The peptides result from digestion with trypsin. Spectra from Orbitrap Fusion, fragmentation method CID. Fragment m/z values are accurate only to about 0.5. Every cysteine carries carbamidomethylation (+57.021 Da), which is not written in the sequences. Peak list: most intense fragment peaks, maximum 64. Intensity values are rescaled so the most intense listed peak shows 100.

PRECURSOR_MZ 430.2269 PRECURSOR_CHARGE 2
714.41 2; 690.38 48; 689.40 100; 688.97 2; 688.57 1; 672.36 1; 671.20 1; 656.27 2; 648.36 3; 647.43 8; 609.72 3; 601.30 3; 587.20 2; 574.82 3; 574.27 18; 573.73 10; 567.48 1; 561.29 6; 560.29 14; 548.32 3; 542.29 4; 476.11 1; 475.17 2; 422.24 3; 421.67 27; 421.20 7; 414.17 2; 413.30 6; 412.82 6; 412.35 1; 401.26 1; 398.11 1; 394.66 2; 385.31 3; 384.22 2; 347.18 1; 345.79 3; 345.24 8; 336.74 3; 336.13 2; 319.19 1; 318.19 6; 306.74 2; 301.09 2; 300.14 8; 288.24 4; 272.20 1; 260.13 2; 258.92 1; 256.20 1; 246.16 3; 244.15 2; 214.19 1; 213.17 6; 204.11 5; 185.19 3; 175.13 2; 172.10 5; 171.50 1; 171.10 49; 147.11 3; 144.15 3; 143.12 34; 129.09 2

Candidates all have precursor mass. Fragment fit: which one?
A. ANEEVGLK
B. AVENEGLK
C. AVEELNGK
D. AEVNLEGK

Answer: C
Matched b and y ions per candidate: 3 for A, 9 for B, 11 for C and 7 for D.

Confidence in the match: near certain
Assigned peaks:
689.40 y6
171.10 b2
690.38 y6 M+1
143.12 a2
560.29 y5
318.19 y3
561.29 y5 M+1
204.11 y2
147.11 y1
394.66 y7++
656.27 b6